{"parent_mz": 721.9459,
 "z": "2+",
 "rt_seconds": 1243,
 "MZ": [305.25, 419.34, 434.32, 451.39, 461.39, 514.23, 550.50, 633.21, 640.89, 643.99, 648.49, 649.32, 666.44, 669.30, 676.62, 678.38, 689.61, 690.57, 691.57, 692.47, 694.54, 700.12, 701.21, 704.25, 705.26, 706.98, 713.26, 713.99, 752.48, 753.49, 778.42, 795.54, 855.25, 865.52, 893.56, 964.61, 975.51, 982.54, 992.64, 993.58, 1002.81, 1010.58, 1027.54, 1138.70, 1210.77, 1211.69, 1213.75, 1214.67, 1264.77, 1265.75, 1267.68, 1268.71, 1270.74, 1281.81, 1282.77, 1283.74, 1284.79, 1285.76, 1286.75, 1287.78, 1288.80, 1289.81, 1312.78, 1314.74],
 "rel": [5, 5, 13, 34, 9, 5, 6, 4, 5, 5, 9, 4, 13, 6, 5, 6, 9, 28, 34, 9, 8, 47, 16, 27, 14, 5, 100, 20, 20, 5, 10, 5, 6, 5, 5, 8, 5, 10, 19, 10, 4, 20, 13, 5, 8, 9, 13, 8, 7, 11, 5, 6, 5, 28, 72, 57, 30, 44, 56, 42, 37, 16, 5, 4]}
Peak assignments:
* 451.39 = y1 +K(tmtpro)
* 550.50 = y2 +V
* 752.48 = y4 +TT
* 982.54 = y6 +TE
* 461.39 = b1 +(tmtpro)-R
* 691.57 = b3 +TE
* 893.56 = b5 +TT
* 992.64 = b6 +V
* 434.32 = y1-NH3
* 975.51 = b6-NH3
* 865.52 = a5
* 964.61 = y6-H2O or a6
* 713.26 = precursor-H2O++
* 692.47 = b3 isotope
* 753.49 = y4 isotope
* 993.58 = b6 isotope
Interpretation: (tmtpro)-RTETTVK(tmtpro) (medium, 80%)

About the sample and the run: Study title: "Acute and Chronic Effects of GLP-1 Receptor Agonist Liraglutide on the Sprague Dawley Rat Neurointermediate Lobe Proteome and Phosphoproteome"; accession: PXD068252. Organism(s): Rattus norvegicus. Experimental condition: material: neurointermediate lobe of pituitary; strain: Sprague Dawley; fraction: 12. Proteolysis was carried out with trypsin. Tandem mass spectra were obtained on Orbitrap Fusion Lumos by means of CID fragmentation. Fragment tolerance: 0.5 m/z.